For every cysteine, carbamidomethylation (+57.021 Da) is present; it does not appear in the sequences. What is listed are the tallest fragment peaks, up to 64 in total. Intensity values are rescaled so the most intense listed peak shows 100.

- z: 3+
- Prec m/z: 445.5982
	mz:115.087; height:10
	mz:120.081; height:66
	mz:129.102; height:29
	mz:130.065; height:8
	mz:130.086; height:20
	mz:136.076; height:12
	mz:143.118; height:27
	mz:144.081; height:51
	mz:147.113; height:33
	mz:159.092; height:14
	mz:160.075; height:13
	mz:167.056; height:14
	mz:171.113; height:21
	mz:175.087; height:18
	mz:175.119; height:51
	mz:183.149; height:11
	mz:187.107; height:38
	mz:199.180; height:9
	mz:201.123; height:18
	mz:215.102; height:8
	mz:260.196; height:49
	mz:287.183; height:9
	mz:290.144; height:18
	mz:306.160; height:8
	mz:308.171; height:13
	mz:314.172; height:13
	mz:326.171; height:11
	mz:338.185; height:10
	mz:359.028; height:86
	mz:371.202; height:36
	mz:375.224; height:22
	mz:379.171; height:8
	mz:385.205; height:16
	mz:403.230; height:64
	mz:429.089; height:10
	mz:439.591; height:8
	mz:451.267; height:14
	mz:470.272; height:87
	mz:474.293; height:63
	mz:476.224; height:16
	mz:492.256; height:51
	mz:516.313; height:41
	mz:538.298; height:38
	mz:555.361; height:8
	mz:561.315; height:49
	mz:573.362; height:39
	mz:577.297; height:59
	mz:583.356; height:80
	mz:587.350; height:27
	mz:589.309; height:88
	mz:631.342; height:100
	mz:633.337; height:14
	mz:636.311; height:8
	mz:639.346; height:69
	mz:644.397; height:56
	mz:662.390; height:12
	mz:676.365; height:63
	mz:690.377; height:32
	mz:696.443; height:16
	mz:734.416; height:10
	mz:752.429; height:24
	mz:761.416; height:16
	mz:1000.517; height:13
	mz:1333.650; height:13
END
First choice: RVDVILTSLYR
Certainty: high, 99%
Other possibilities: none
Modifications: none
Formula: C60H103N17O17
Calculated monoisotopic mass: 1333.7718 Da
Intensity explained: 28%
Backbone bonds with an ion: 8 of 10
Residues the ladder does not order: R1-D3
Annotated peaks:
470.27: b4
583.36: b5
639.35: y5
120.08: b2-NH3^2
175.12: y1
538.30: y4
371.20: b3
752.43: y6
696.44: b6
451.27: y3
314.17: VDV internal
136.08: imm Y
338.19: y2
734.42: y6-H2O
439.59: p-H2O^3
555.36: a5

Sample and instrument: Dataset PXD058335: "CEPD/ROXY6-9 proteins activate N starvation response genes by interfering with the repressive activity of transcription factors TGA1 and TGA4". Sample: Arabidopsis thaliana. The sample: strain: Col-0; material: root; treatment: biotin 150 µM, 1 h; extract: streptavidin pull-down of biotinylated proteins. Proteins were subjected to digestion with trypsin. Run on Q Exactive HF. These are deconvoluted peaks, so an ion of higher charge, the precursor included, can appear at its 1+ m/z.